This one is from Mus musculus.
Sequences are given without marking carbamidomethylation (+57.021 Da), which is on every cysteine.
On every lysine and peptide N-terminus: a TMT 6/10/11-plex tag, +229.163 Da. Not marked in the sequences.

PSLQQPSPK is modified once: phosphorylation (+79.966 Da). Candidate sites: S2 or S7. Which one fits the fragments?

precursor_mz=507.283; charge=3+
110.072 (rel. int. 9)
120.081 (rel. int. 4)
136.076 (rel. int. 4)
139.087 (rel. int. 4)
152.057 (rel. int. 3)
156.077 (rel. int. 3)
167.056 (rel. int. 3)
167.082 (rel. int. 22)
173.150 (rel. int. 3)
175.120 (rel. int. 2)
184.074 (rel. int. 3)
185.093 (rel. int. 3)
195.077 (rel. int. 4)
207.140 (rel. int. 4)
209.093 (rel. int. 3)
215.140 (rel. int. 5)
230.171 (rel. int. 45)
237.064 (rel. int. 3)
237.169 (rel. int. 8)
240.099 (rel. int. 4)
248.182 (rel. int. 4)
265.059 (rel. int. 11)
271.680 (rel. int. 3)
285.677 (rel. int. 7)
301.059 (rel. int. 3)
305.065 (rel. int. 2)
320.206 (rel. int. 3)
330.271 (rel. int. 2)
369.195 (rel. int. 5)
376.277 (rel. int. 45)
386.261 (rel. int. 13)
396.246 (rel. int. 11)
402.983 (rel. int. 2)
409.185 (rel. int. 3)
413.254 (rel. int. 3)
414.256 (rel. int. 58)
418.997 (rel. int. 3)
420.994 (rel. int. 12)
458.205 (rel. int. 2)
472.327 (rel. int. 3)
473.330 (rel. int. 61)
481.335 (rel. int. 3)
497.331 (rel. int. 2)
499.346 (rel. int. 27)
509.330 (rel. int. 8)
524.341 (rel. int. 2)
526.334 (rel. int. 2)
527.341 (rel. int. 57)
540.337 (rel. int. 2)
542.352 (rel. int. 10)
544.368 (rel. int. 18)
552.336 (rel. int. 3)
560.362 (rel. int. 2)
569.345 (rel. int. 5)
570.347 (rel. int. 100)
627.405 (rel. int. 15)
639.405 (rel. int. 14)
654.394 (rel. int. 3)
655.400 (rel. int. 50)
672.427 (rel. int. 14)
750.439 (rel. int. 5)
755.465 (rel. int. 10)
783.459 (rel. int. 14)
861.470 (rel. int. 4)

Site assignment: S7 (PSLQQPS[Phospho]PK). Evidence: b2 at 414.256, b3 at 527.341 and b4 at 655.400. Fits S7. Does not fit S2.

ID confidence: 99%
Marked peaks: 473.33: y2, 414.26: b2, 527.34: b3, 655.40: b4, 376.28: y1, 230.17: tag ion, 499.35: a3, 627.41: a4, 639.41: y4-H3PO4, 783.46: b5, 386.26: a2, 265.06: int. PS[Phospho], 396.25: b2-H2O, 542.35: y3-H3PO4, 755.47: a5, 509.33: b3-H2O, 237.17: y2 2+, 369.20: y4 2+, 237.06: int. PS[Phospho]-CO, 271.68: y3-H3PO4 2+, 320.21: y4-H3PO4 2+